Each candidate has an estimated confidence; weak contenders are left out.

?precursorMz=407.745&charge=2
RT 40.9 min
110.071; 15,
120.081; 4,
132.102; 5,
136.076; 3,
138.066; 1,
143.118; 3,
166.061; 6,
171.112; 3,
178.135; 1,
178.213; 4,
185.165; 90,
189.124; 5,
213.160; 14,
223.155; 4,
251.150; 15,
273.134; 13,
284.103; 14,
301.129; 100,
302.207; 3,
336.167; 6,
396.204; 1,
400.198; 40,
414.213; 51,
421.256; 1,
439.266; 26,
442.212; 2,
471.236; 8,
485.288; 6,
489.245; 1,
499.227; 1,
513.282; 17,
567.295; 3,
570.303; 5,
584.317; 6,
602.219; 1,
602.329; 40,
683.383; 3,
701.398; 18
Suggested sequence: LVYHLGL [fairly high]
Intensity explained: 89%
Cleavages seen: 6 of 6
Matched peaks: 132.102: y1+, 189.124: y2+, 302.207: y3+, 439.266: y4+, 602.329: y5+, 701.398: y6+, 213.160: b2+, 513.282: b4+, 683.383: b6+, 171.112: y2-H2O+, 421.256: y4-H2O+, 185.165: a2+, 485.288: a4+, 223.155: internal-HL-CO, 251.150: internal-HL, 273.134: internal-YH-CO, 301.129: internal-YH, 400.198: internal-VYH, 414.213: internal-YHL, 471.236: internal-YHLG, 110.071: imm(H), 136.076: imm(Y)

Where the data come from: Experimental condition: run type: standard; material: synthetic tryptic peptide pool. Peptides were fragmented with HCD and the spectra were recorded on Orbitrap Fusion ETD. Sample: chemically synthesised peptides.